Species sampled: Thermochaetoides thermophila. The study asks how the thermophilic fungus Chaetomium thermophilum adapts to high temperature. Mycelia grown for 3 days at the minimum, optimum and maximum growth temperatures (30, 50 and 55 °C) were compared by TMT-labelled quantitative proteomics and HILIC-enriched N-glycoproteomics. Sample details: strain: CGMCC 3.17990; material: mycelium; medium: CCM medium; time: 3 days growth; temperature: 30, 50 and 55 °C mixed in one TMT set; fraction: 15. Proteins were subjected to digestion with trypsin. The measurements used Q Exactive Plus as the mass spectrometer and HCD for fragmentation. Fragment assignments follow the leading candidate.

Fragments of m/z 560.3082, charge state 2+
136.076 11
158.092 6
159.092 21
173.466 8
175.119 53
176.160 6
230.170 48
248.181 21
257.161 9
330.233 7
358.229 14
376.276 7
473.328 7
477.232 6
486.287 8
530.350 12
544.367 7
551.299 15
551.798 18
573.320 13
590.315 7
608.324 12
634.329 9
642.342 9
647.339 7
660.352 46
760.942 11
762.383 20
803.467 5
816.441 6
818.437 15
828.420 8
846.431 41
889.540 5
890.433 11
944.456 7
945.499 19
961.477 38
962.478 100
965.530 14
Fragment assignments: 158.092 [y1-NH3]; 159.092 [imm(W)]; 175.119 [y1]; 230.170 [whole tag]; 257.161 [y2-NH3]; 330.233 [a1]; 358.229 [b1]; 486.287 [b2]; 551.299 [prec-H2O(2+)]; 551.798 [prec-NH3(2+)]; 573.320 [b3]; 634.329 [y5]; 642.342 [b4-H2O]; 660.352 [b4]; 762.383 [y6]; 818.437 [a5]; 828.420 [b5-H2O]; 846.431 [b5]; 945.499 [b6]
Ranking:
1) (tmt)-QQSSWVR, probability 99%
Modified residues: a TMT 6/10/11-plex tag on the N-terminus
Chemical formula: C46[13C]4H79N14[15N]O14
Monoisotopic mass: 1118.6035 Da
Error: -1.5 ppm
Explained intensity: 55%
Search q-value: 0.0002
Protein match: Uncharacterized protein (CTHT_0070440, G0SHL3)
Residues: 460-466
Protein's organism: Chaetomium thermophilum
Measured neutral mass: 1118.602 Da
Order taken from the database: none